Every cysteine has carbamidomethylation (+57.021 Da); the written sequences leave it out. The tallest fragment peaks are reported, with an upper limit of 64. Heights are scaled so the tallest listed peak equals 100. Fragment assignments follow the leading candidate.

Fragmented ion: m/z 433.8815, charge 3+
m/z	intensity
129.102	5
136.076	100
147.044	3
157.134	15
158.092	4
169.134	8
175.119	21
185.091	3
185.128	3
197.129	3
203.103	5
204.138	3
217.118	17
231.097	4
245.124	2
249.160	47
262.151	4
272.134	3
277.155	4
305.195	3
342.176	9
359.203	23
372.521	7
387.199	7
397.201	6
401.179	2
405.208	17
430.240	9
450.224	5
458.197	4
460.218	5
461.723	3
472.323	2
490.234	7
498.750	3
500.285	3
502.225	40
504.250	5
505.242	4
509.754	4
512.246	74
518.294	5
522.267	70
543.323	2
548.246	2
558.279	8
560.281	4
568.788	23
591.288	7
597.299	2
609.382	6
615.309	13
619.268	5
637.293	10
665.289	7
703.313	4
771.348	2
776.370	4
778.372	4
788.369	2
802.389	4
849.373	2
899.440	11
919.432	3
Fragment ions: 175.12 -> y1 +R | 262.15 -> y2 +S | 359.20 -> y3 +P | 522.27 -> y4 +Y | 637.29 -> y5 +N[+0.9840] | 397.20 -> y6^2 +R | 461.72 -> y7^2 +E | 512.25 -> y8^2 +T | 568.79 -> y9^2 +I | 277.16 -> b2 +YI | 778.37 -> b6 | 158.09 -> y1-NH3 | 245.12 -> y2-NH3 | 342.18 -> y3-NH3 | 505.24 -> y4-NH3 | 776.37 -> y6-NH3 | 560.28 -> y9-NH3^2 | 249.16 -> a2 | 185.09 -> int PS | 203.10 -> int TE-CO | 231.10 -> int TE | 272.13 -> int RN[+0.9840] | 387.20 -> int TER | 401.18 -> int ERN[+0.9840] | 500.29 -> int ITER | 502.23 -> int TERN[+0.9840] | 136.08 -> imm(Y)
Top candidate: YITERN[+0.9840]YPSR 99%
Calculated monoisotopic mass: 1298.6255 Da | Matched intensity: 69% | Protein match: Lactase-like protein (LCTL, Q6UWM7) | Location: 348-357 | Organism: Homo sapiens | Precursor neutral mass: 1298.623 Da

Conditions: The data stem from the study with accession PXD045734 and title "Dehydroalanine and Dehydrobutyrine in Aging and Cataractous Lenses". Taxonomy: Homo sapiens. Experimental condition: material: lens fiber cells; extract: urea-insoluble fraction. Peptides were produced with trypsin as the protease. Which instrument and fragmentation? Q Exactive and HCD.